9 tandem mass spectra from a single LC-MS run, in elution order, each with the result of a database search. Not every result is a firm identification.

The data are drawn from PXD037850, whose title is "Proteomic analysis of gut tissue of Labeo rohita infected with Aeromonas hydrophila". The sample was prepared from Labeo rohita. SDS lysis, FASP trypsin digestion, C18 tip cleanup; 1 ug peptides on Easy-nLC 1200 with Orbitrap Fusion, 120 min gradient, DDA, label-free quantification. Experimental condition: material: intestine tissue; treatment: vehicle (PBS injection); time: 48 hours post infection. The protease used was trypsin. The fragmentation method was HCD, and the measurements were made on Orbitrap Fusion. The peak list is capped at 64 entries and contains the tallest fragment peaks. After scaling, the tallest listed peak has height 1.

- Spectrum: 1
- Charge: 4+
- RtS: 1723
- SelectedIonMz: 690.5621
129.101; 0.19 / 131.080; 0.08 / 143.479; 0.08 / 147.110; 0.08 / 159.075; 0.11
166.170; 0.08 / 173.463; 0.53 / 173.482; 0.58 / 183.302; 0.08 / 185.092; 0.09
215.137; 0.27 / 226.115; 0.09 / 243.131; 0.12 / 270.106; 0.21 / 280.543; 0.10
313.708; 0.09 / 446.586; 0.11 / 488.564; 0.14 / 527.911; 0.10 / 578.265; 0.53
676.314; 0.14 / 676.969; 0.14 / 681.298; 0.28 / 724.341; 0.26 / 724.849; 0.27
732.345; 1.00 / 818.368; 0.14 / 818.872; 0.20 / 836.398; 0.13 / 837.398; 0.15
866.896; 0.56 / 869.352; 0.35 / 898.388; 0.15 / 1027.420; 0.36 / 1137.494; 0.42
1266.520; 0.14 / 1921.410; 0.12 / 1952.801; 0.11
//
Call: GTP[+15.9949]GPKGDDGEPGDP[+15.9949]GTDNNRP[+15.9949]GPPGPR
Chance of being right: 0.10
Not ruled out: GTP[+15.9949]GPKGDDGEPGDP[+15.9949]GTDNNRPGPP[+15.9949]GPR - 0.10; GTP[+15.9949]GPKGDDGEPGDPGTDNNRP[+15.9949]GPP[+15.9949]GPR - 0.10
The fragments leave the site open.
Matched peaks (top candidate):
732.345,y_14^2+
488.564,y_14^3+
818.368,y_16^2+
866.896,y_17^2+
578.265,y_17^3+
159.075,b_2
898.388,b_10
1027.420,b_11
131.080,a_2
270.106,internal-PGD
818.872,y_16^2+ isotope

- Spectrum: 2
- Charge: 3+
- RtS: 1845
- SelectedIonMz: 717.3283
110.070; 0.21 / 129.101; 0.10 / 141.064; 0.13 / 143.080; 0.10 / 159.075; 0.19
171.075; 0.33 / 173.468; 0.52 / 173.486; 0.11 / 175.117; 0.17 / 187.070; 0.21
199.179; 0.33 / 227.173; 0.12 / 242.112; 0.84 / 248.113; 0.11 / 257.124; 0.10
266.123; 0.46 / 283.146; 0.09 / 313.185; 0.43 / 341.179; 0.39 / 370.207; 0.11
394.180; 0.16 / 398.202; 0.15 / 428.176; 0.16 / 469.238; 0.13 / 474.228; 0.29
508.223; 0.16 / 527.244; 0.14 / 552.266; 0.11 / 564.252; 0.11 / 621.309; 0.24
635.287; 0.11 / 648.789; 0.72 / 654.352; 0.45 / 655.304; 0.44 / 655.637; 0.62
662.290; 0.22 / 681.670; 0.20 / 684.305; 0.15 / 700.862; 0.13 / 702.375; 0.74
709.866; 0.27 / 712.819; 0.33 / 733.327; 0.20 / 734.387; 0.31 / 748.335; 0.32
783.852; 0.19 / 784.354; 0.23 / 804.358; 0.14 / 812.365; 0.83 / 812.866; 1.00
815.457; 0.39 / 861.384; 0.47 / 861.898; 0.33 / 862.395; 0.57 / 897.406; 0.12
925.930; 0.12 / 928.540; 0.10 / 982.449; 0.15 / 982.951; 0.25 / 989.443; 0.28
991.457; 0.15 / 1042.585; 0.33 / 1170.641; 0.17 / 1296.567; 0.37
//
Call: GEP[+15.9949]GAVGAAGAP[+15.9949]GHQGAAGMP[+15.9949]GER
Chance of being right: 0.75
Not ruled out: n/a
Matched peaks:
175.117,y_1
474.228,y_4
662.290,y_6
733.327,y_7
804.358,y_8
861.384,y_9
989.443,y_10
1296.567,y_13
648.789,y_13^2+
684.305,y_14^2+
712.819,y_15^2+
748.335,y_16^2+
783.852,y_17^2+
812.365,y_18^2+
861.898,y_19^2+
925.930,y_21^2+
982.449,y_22^2+
187.070,b_2
428.176,b_5
527.244,b_6
655.304,b_8
159.075,a_2
242.112,internal-P[+15.9949]GA
257.124,internal-QGA
341.179,internal-P[+15.9949]GAV
394.180,internal-HQGA
398.202,internal-P[+15.9949]GAVG
469.238,internal-P[+15.9949]GAVGA
564.252,internal-P[+15.9949]GHQGA
110.070,immonium H
784.354,y_17^2+ isotope
812.866,y_18^2+ isotope
862.395,y_19^2+ isotope
982.951,y_22^2+ isotope

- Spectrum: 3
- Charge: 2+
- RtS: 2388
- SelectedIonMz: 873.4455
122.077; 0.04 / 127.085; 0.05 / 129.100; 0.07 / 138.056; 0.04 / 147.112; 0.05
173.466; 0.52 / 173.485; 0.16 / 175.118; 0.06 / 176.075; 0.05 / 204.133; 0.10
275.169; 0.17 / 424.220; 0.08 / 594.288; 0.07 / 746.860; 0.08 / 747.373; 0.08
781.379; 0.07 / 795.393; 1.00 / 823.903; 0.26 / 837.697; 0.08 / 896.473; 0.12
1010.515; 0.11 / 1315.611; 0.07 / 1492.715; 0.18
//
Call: VGPP[+15.9949]GPSGAGGPP[+15.9949]GPTGVAGK
Chance of being right: 0.65
Not ruled out: n/a
Matched peaks:
147.112,y_1
204.133,y_2
275.169,y_3
896.473,y_10
1010.515,y_12
1492.715,y_18
746.860,y_18^2+
795.393,y_19^2+
823.903,y_20^2+
424.220,b_5
1315.611,b_16
129.100,a_2

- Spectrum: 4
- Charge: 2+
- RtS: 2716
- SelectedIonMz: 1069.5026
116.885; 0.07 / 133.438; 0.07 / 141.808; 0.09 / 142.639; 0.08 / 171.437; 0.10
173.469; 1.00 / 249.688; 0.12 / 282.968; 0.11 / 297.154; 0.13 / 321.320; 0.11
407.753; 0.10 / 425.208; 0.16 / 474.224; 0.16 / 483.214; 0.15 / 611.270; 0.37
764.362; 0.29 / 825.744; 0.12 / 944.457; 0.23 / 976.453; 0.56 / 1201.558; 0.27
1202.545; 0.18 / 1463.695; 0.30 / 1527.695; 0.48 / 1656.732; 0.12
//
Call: GEPGAAGAP[+15.9949]GGVGP[+15.9949]AGLQGMP[+15.9949]GER
Chance of being right: 0.25
Not ruled out: GEPGAAGAP[+15.9949]GGVGPAGLQGM[+15.9949]P[+15.9949]GER - 0.15
The fragments leave the site open.
Matched peaks (top candidate):
474.224,y_4
1201.558,y_12
1527.695,y_16
764.362,y_16^2+
976.453,y_22^2+
483.214,b_6
611.270,b_8
297.154,internal-PGAA
425.208,internal-PGAAGA

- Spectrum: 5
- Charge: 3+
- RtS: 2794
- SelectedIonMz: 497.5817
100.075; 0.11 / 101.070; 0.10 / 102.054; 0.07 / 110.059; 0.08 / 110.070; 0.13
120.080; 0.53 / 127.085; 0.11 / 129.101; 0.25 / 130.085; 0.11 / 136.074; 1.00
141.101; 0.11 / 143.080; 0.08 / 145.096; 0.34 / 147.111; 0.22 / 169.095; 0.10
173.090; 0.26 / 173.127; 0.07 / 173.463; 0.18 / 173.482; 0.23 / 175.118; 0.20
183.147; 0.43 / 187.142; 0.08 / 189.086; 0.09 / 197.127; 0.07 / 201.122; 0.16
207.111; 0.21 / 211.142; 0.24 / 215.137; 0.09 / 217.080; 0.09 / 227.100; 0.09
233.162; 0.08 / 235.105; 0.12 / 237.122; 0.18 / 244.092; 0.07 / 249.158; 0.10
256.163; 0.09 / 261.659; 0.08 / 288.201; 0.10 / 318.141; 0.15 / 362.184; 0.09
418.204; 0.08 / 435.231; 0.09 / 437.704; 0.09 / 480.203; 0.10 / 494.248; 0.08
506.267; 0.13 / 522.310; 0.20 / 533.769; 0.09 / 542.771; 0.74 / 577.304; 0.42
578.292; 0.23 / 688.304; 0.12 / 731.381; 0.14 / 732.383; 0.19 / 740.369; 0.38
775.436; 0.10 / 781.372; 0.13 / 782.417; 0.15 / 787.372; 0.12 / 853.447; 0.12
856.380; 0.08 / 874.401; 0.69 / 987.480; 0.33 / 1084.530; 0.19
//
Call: ATYAPLSVMH[+57.0215]SEK
Chance of being right: 0.55
Not ruled out: ATYAPLSVMHSE[+57.0215]K - 0.10; ATYAPLSVM[+57.0215]HSEK - 0.05
The fragments leave the site open.
Matched peaks (top candidate):
147.111,y_1
688.304,y_5
787.372,y_6
874.401,y_7
437.704,y_7^2+
987.480,y_8
494.248,y_8^2+
1084.530,y_9
542.771,y_9^2+
578.292,y_10^2+
173.090,b_2
129.101,y_1-18
130.085,y_1-17
856.380,y_7-18
533.769,y_9-18^2+
318.141,b_3-18
145.096,a_2
141.101,internal-AP-28
169.095,internal-AP
173.127,internal-LS-28
183.147,internal-PL-28
189.086,internal-SE-28
201.122,internal-LS
207.111,internal-YA-28
211.142,internal-PL
217.080,internal-SE
235.105,internal-YA
102.054,immonium E
110.070,immonium H
136.074,immonium Y

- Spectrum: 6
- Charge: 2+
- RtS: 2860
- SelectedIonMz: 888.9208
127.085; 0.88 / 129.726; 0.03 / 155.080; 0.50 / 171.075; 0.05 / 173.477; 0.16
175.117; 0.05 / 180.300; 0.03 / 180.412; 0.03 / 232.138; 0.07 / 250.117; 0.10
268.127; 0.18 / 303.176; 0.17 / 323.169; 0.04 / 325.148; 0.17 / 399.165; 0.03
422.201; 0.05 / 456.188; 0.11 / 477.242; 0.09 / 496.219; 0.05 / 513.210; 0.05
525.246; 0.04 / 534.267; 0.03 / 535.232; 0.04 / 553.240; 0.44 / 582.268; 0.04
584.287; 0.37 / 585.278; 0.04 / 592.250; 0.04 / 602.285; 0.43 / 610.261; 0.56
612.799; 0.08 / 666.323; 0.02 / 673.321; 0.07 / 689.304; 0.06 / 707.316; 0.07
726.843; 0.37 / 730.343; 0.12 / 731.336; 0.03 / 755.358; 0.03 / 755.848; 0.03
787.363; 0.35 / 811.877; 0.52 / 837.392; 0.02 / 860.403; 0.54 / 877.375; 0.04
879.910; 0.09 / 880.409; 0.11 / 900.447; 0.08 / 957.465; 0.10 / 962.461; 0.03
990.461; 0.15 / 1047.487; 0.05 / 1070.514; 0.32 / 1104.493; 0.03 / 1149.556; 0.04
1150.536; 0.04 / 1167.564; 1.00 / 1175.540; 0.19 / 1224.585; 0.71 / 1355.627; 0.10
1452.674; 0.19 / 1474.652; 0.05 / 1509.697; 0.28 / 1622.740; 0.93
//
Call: GPP[+15.9949]GPMGPP[+15.9949]GLGGAP[+15.9949]GEAGR
Chance of being right: 0.75
Not ruled out: n/a
Matched peaks:
175.117,y_1
232.138,y_2
303.176,y_3
602.285,y_6
673.321,y_7
730.343,y_8
787.363,y_9
900.447,y_10
957.465,y_11
1070.514,y_12
1167.564,y_13
584.287,y_13^2+
1224.585,y_14
612.799,y_14^2+
1355.627,y_15
1452.674,y_16
726.843,y_16^2+
1509.697,y_17
755.358,y_17^2+
1622.740,y_18
811.877,y_18^2+
860.403,y_19^2+
155.080,b_2
268.127,b_3
325.148,b_4
422.201,b_5
553.240,b_6
610.261,b_7
707.316,b_8
877.375,b_10
990.461,b_11
1047.487,b_12
1175.540,b_14
1474.652,b_17
1149.556,y_13-18
1150.536,y_13-17
250.117,b_3-18
535.232,b_6-18
592.250,b_7-18
689.304,b_8-18
127.085,a_2
525.246,a_6
582.268,a_7
879.910,parent-18^2+
171.075,internal-P[+15.9949]G
399.165,internal-P[+15.9949]GPM
456.188,internal-P[+15.9949]GPMG
496.219,internal-PP[+15.9949]GPM
880.409,parent-18^2+ isotope

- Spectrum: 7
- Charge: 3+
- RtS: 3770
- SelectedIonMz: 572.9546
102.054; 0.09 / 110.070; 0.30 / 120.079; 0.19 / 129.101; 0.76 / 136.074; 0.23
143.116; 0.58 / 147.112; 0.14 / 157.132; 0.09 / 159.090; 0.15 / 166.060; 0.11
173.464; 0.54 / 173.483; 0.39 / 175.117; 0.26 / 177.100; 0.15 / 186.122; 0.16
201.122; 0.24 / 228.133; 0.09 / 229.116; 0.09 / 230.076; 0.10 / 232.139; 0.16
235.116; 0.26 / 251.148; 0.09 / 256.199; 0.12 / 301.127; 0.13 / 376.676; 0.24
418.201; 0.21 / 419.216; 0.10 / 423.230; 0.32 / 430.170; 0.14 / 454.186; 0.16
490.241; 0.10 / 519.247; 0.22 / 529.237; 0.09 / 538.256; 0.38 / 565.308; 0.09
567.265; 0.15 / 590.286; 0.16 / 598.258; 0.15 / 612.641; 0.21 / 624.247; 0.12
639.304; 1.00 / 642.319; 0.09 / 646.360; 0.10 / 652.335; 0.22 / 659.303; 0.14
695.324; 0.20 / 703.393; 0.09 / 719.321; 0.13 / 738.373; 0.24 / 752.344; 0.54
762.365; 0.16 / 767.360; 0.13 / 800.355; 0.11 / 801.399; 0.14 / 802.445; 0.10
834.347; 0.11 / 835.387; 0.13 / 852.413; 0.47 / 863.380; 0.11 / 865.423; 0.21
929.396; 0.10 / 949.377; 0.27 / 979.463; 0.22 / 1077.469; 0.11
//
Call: VC[+57.0215]H[+57.0215]LQGINVTDFTR
Chance of being right: 0.40
Not ruled out: [+57.0215]-VC[+57.0215]HLQGINVTDFTR - 0.30
The fragments leave the site open.
Matched peaks (top candidate):
175.117,y_1
423.230,y_3
538.256,y_4
639.304,y_5
738.373,y_6
852.413,y_7
454.186,b_3
567.265,b_4
695.324,b_5
752.344,b_6
376.676,b_6^2+
865.423,b_7
979.463,b_8
490.241,b_8^2+
835.387,y_7-17
418.201,y_7-17^2+
110.070,immonium H
120.079,immonium F

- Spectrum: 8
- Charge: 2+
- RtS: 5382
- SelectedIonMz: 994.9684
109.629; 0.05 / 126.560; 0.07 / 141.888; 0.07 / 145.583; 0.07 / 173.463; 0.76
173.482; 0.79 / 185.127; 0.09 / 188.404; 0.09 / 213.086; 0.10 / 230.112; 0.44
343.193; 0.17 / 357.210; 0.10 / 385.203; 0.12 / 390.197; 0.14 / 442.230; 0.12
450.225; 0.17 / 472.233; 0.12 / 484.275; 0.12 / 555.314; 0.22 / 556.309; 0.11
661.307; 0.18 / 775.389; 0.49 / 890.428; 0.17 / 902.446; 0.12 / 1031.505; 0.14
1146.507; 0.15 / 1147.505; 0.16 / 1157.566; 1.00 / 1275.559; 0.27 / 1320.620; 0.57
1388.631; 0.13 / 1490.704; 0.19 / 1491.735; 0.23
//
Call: TQLEELEDELQAAED[+57.0215]AK
Chance of being right: 0.65
Not ruled out: TQLEELEDELQAAE[+57.0215]DAK - 0.05
The fragments leave the site open.
Matched peaks (top candidate):
390.197,y_3
661.307,y_6
902.446,y_8
1031.505,y_9
1146.507,y_10
1275.559,y_11
1388.631,y_12
230.112,b_2
343.193,b_3
472.233,b_4
213.086,b_2-17
1147.505,y_10 isotope

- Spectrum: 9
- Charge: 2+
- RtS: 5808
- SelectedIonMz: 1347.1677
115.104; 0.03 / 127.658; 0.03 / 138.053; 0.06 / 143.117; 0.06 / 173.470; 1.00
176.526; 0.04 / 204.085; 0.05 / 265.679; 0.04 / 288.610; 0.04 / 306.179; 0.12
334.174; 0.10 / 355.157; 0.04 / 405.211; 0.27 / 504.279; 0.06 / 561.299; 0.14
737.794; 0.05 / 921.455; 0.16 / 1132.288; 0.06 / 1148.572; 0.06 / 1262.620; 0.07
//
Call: [+57.0215]-IYAVGVGDIEDELNNLGSETTTVAR
Chance of being right: 0.40
Not ruled out: n/a
Matched peaks:
921.455,y_9
1148.572,y_11
1262.620,y_12
334.174,b_2
405.211,b_3
504.279,b_4
561.299,b_5
143.117,a_1
306.179,a_2